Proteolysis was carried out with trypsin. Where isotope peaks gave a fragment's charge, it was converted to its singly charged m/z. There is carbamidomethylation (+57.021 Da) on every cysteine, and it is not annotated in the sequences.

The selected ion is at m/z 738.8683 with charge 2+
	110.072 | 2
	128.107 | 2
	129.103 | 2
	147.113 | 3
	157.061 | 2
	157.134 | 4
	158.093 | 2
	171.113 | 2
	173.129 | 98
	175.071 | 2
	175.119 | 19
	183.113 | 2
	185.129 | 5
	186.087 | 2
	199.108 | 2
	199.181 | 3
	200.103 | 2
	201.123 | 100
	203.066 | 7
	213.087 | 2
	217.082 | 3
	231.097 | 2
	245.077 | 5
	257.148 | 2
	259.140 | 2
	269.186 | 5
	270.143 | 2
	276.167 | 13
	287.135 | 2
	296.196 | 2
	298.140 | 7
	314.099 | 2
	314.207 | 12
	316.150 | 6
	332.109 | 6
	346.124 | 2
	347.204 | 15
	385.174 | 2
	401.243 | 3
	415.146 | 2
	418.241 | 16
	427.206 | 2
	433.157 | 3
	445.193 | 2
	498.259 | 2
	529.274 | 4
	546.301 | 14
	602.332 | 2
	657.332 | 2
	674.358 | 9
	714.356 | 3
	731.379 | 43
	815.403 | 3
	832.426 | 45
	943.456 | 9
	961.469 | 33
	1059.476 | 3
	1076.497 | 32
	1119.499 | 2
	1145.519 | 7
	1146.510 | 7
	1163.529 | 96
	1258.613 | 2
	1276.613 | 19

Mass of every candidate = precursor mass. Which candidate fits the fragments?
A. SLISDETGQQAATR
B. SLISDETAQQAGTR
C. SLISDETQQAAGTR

Option: A; peptide: SLISDETGQQAATR. A count of matched b and y ions gives 15 for A, 11 for B and 11 for C.

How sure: 99%
Ions assigned:
158.093 y1-NH3
173.129 a2
175.071 int SD-CO
175.119 y1
183.113 b2-H2O
186.087 int GQ
200.103 int QA
201.123 b2
203.066 int SD
213.087 int ET-H2O
217.082 int DE-CO
231.097 int ET
245.077 int DE
259.140 y2-NH3
276.167 y2
287.135 int TGQ
296.196 b3-H2O
298.140 int ISD-H2O
314.099 int SDE-H2O
314.207 b3
316.150 int ISD
332.109 int SDE
346.124 int DET
347.204 y3
401.243 b4
418.241 y4
433.157 int SDET
445.193 int ISDE
498.259 b5-H2O
529.274 y5-NH3
546.301 y5
657.332 y6-NH3
674.358 y6
714.356 y7-NH3
731.379 y7
815.403 y8-NH3
832.426 y8
943.456 y9-H2O
961.469 y9
1076.497 y10
1145.519 y11-H2O
1146.510 y11-NH3
1163.529 y11
1258.613 y12-H2O
1276.613 y12